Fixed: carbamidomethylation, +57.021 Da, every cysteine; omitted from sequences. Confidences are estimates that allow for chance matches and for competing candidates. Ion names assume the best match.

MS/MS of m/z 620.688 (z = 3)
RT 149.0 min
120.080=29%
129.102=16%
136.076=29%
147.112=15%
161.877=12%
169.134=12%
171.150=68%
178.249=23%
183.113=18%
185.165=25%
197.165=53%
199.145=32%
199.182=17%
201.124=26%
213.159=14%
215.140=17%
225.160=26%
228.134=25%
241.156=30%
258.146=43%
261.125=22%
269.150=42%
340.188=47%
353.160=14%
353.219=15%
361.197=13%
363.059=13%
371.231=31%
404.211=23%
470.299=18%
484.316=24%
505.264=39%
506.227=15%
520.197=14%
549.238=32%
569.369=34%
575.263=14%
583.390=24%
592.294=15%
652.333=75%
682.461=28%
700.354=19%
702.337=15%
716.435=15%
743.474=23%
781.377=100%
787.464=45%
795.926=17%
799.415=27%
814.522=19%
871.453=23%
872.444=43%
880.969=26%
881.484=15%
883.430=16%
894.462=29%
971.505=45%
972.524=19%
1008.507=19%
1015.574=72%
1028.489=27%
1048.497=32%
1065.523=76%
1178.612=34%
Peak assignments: y1 147.112 | y4 505.264 | y5 652.333 | y6 781.377 | y7 894.462 | y8 1008.507 | y9 1065.523 | y10 1178.612 | b2 199.145 | b6 569.369 | y1-H2O 129.102 | y2-H2O 258.146 | y9-NH3 1048.497 | a2 171.150 | internal SAVL 371.231 | internal EFTQ 506.227 | imm. F 120.080
Candidate sequences:
1. VVSAVLLLGNLEFTQEK (0.98)
Modifications: none | Elemental formula: C85H142N20O26 | Monoisotopic mass: 1859.0404 Da | Bond coverage: 10 of 16 | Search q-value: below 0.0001 | Protein match: Myosin-11 (nmy-1, Q20641) | Observed mass: 1859.042 Da | Order not fixed by the main ion series: S3-L6, T14-E16

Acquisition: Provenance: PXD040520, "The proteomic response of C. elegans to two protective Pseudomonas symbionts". The sample is from Caenorhabditis elegans. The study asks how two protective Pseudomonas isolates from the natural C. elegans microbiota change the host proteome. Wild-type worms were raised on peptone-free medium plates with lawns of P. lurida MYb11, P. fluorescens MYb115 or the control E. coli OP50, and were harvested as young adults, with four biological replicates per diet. Sample conditions: material: whole body; genotype: wild type; treatment: Escherichia coli OP50 (control); time: 12 h post L4 (young adult); medium: peptone-free medium plates. Proteins were subjected to digestion with trypsin. Instrument used: Orbitrap Fusion Lumos. Fragmentation used: HCD.